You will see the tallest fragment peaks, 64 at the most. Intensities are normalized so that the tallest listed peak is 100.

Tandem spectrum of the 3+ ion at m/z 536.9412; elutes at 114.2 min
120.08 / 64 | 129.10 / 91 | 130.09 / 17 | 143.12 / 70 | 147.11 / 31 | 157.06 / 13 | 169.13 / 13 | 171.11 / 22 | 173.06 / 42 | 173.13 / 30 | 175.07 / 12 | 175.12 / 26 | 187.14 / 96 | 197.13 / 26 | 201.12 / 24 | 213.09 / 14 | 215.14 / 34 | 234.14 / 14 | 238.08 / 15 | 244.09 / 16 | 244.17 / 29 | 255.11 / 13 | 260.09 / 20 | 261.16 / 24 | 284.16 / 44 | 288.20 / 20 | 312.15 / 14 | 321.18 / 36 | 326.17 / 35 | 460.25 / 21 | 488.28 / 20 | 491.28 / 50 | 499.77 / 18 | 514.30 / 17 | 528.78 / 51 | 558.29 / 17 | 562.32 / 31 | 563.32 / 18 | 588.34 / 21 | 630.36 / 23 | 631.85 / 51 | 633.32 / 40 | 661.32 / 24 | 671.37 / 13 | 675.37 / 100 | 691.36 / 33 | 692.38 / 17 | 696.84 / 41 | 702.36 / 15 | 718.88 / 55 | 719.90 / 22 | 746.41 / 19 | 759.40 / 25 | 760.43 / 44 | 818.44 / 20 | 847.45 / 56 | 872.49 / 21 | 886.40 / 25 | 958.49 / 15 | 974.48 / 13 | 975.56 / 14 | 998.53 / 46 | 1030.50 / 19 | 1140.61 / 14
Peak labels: 129.10 is y1-H2O, 130.09 is y1-NH3, 147.11 is y1, 173.06 is b2, 234.14 is y2, 260.09 is b3, 321.18 is y3, 488.28 is y10^2+, 491.28 is y5, 562.32 is y6, 588.34 is y12^2+, 631.85 is y13^2+, 675.37 is y14^2+, 718.88 is y15^2+, 847.45 is y9
Top candidate: GN(deam)SSSSLKGDLAGISSK, 98%
Modified residues: deamidation on N2
Chemical formula: C65H113N19O28
Calculated mass: 1607.8002 Da
Error: +0.9 ppm
Share of listed intensity explained: 33%
Bond coverage: 11 of 16
Observed mass: 1607.802 Da
Stretches of unproven order: G1-N2, S6-L7, G9-L11, G13-I14

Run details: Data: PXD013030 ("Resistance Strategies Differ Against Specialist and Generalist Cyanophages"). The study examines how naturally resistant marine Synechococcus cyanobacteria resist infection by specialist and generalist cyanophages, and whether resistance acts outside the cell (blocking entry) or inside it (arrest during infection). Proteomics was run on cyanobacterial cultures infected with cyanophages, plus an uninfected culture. Sample conditions: organism: Synechococcus; treatment: cyanophage infection. Digestion: trypsin. Acquired on Q Exactive with HCD.